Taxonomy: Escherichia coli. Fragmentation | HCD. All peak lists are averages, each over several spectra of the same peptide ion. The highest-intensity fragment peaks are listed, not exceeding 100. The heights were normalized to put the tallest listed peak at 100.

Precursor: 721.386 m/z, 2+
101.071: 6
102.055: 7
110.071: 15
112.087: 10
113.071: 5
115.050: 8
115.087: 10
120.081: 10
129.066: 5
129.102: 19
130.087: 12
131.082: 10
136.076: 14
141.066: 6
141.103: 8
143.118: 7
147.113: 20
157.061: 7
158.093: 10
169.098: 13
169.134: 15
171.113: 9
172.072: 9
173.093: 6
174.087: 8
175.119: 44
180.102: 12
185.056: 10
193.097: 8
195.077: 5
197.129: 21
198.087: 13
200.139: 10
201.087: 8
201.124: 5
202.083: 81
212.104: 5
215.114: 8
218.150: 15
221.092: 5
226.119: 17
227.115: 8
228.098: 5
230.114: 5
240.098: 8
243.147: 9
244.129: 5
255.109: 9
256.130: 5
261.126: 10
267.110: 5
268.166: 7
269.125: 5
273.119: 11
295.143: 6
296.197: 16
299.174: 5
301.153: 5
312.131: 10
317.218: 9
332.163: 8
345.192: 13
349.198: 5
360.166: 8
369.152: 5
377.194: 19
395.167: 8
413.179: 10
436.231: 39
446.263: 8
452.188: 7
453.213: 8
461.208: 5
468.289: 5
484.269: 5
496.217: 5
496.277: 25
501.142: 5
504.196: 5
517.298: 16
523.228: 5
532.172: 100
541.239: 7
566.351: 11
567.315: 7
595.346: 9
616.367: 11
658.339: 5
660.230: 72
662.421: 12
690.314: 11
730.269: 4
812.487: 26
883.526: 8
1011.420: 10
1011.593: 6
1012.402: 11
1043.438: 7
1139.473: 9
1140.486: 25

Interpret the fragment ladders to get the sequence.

Precursor at m/z 721.386 and 2+, hence neutral mass 1440.757 Da.

y fragments, read from the C-terminus, starting with one water and one proton (19.018):
y1 147.113: +128.095 = K
y2 218.150: +71.037 = A
y3 317.218: +99.068 = V
y4 446.263: +129.045 = E
y5 517.298: +71.035 = A
y6 616.367: +99.069 = V
y8 812.487: +196.120 = tentatively P + V, order unknown
y9 883.526: +71.039 = A
y? 1011.593: +128.067 = tentatively Q, or A + G, order unknown
Going from the last y ion to the whole peptide (MH+): 430.17 = a stretch that the mass alone does not identify

b series | from N-terminus | start H+ (1.007):
b? 115.050: +114.043 = maybe N, or G + G
b? 172.072: +57.022 = G
b? 273.119: +101.047 = T

b 273.119 plus y 1011.593 differs from the neutral mass plus two protons by 158.06 = tentatively A + S, or G + T, order unknown

So far the sequence reads {114.043}GT{158.06}{128.067}A{196.120}VAEVAK, with masses in place of the unread parts.

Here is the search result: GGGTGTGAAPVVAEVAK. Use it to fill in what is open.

114.043: GG, 114.043 by calculation
158.06: GT, 158.069 by calculation
128.067: GA, 128.059 by calculation
196.120: PV, 196.121 by calculation
Whole peptide: calculated 1440.757 Da, measured 1440.757.

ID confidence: 99%
Fragment annotation: 102.055 [immonium E] | 115.050 [b2] | 129.102 [y1-H2O] | 130.087 [y1-NH3] | 147.113 [y1] | 172.072 [b3] | 200.139 [y2-H2O] | 201.124 [y2-NH3] | 218.150 [y2] | 255.109 [b4-H2O] | 273.119 [b4] | 312.131 [b5-H2O] | 317.218 [y3] | 413.179 [b6-H2O] | 446.263 [y4] | 517.298 [y5] | 541.239 [b8-H2O] | 616.367 [y6] | 812.487 [y8] | 883.526 [y9] | 1011.593 [y11]